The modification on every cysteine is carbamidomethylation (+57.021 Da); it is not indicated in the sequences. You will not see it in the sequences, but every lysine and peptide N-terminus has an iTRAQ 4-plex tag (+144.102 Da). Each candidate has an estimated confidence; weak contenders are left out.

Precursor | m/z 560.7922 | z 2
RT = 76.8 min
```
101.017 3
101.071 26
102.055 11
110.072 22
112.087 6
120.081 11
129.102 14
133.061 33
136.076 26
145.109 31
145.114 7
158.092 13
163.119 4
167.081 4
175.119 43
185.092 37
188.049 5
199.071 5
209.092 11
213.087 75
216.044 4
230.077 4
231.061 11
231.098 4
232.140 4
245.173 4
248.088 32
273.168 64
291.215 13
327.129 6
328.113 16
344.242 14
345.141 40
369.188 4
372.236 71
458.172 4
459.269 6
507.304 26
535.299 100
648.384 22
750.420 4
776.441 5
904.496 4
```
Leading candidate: QVYIQPDN - 99%
Modified residues: only the fixed ones; Chemical formula: C47[13C]3H77N12[15N]O16; Theoretical neutral mass: 1119.5682 Da; Intensity explained: 76%; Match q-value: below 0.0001; Order not shown by the fragments: none
Ions assigned: {"133.06": "y1", "248.09": "y2", "345.14": "y3", "273.17": "b1", "372.24": "b2", "535.30": "b3", "648.38": "b4", "776.44": "b5", "230.08": "y2-H2O", "231.06": "y2-NH3", "327.13": "y3-H2O", "328.11": "y3-NH3", "245.17": "a1", "344.24": "a2", "507.30": "a3", "185.09": "int PD-CO", "213.09": "int PD", "101.07": "imm(Q)", "136.08": "imm(Y)", "145.11": "cleaved tag"}

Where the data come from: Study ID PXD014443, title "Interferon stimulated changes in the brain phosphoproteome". The sample under study is from Mus musculus. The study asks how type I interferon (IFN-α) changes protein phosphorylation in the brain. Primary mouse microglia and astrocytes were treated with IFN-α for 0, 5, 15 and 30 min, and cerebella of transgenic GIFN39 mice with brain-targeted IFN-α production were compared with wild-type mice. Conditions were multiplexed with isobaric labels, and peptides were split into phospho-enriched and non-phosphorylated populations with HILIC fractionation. Recorded for this sample: material: primary astrocytes; extract: singly phosphorylated peptides; fraction: 2. Proteolysis: trypsin. Run on Q Exactive.